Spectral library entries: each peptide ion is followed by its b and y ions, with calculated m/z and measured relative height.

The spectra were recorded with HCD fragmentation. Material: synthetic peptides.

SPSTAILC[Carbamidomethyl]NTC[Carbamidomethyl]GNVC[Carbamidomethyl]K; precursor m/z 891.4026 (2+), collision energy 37
147.113	15	y1+
185.092	65	b2+
272.124	25	b3+
307.143	96	y2+
373.172	6	b4+
406.212	24	y3+
444.209	86	b5+
520.255	25	y4+
557.293	34	b6+
577.276	55	y5+
670.377	5	b7+
737.307	52	y6+
838.355	38	y7+
952.398	47	y8+
1112.428	77	y9+
1225.512	100	y10+
1409.633	16	y12+
1597.713	5	y14+

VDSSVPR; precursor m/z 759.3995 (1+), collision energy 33
175.119	6	y1+
215.103	3	b2+
272.172	15	y2+
302.135	2	b3+
371.240	3	y3+
389.167	6	b4+
458.272	2	y4+
488.235	2	b5+
545.304	100	y5+

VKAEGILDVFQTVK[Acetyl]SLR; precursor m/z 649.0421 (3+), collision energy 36
175.119	18	y1+
228.171	6	b2+
273.174	3	y4++
288.203	7	y2+
299.208	4	b3+
322.708	3	y5++
375.235	32	y3+
413.737	6	b8++
428.250	16	b4+
485.272	1	b5+
545.341	59	y4+
598.356	19	b6+
644.409	48	y5+
711.440	8	b7+
745.457	100	y6+
826.467	55	b8+
873.515	60	y7+
925.535	26	b9+
1020.584	29	y8+
1072.604	5	b10+
1119.652	2	y9+
1234.679	5	y10+

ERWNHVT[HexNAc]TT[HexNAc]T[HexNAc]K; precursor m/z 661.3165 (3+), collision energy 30
147.113	32	y1+
286.151	18	b2+
362.170	85	b5++
411.704	16	b6++
586.273	35	b4+
614.291	17	b8++
723.332	100	b5+
822.401	95	b6+
1126.528	11	b7+

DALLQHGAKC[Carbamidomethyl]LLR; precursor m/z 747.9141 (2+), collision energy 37
175.119	47	y1+
187.071	46	b2+
288.203	9	y2+
300.155	94	b3+
401.287	6	y3+
409.239	4	y7++
413.239	15	b4+
477.769	52	y8++
541.798	5	y9++
561.318	15	y4+
598.340	11	y10++
604.316	2	b11++
654.882	10	y11++
678.357	4	b6+
689.413	15	y5+
690.401	13	y12++
735.378	3	b7+
760.450	16	y6+
806.416	3	b8+
817.471	100	y7+
954.530	92	y8+
1082.589	46	y9+
1195.673	15	y10+

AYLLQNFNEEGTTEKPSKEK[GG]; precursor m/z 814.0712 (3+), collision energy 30
235.108	100	b2+
261.156	12	y1+
303.166	7	y4++
348.192	74	b3+
390.198	5	y2+
461.276	9	b4+
518.293	7	y3+
581.309	3	y9++
605.325	4	y4+
609.820	6	y10++
674.341	8	y11++
702.378	63	y5+
703.377	15	b6+
738.862	10	y12++
795.884	32	y13++
830.473	13	y6+
869.418	43	y14++
869.918	28	b15++
918.444	8	b16++
926.440	74	y15++
959.516	8	y7+
990.469	42	y16++
1047.011	53	y17++
1060.563	8	y8+
1103.553	16	y18++
1161.611	3	y9+
1218.632	14	y10+
1347.675	5	y11+
1590.761	5	y13+

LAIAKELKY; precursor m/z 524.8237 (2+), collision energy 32
182.081	84	y1+
185.128	100	b2+
298.213	27	b3+
310.176	32	y2+
340.703	6	y5++
369.250	8	b4+
376.221	10	y6++
423.260	17	y3+
432.763	67	y7++
434.287	5	b8++
468.282	55	y8++
497.345	3	b5+
552.303	16	y4+
626.387	53	b6+
680.398	38	y5+
739.471	28	b7+
751.435	100	y6+
864.519	81	y7+
935.556	36	y8+

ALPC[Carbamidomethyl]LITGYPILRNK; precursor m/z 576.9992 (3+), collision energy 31
147.113	3	y1+
185.128	19	b2+
261.156	4	y2+
370.742	89	y6++
417.257	9	y3+
452.274	3	y7++
480.785	3	y8++
530.341	30	y4+
587.851	10	y10++
643.425	16	y5+
724.408	26	y12++
740.478	100	y6+
772.935	59	y13++
903.541	6	y7+
960.562	21	y8+
1061.610	35	y9+
1174.694	15	y10+
1287.778	9	y11+

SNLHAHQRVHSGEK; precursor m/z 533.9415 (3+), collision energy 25
202.082	29	b2+
539.281	29	y9++
574.800	57	y10++
643.329	100	y11++
699.871	43	y12++
727.356	43	b13++

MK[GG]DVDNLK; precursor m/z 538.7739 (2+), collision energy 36
147.113	39	y1+
260.197	17	y2+
374.186	7	b2+
374.240	24	y3+
473.254	7	y7++
489.267	27	y4+
588.335	25	y5+
703.362	100	y6+
817.351	6	b6+
945.500	25	y7+

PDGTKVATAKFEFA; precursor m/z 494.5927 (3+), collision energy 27
213.087	30	b2+
237.123	62	y2+
250.129	7	b5++
270.108	5	b3+
299.663	37	b6++
335.182	36	b7++
371.156	19	b4+
385.706	9	b8++
485.272	22	b10++
499.251	37	b5+
556.311	10	y10++
558.806	22	b11++
598.320	11	b6+
623.327	70	b12++
635.346	52	y12++
641.329	20	y5+
669.357	12	b7+
692.859	100	y13++
696.862	32	b13++
712.366	28	y6+
770.404	8	b8+
813.414	49	y7+
841.441	10	b9+
884.451	41	y8+
983.520	6	y9+

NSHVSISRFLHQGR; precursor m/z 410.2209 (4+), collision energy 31
175.119	18	y1+
180.603	2	y3++
232.140	27	y2+
249.133	7	y4++
339.141	5	b3+
360.199	83	y3+
371.881	2	y9+++
379.209	2	y6++
400.891	12	y10+++
433.914	8	y11+++
441.233	3	b8++
479.600	15	y12+++
497.258	16	y4+
500.775	29	y8++
508.611	3	y13+++
514.767	9	b9++
557.317	20	y9++
571.309	7	b10++
600.833	100	y10++
610.342	6	y5+
650.368	50	y11++
757.410	6	y6+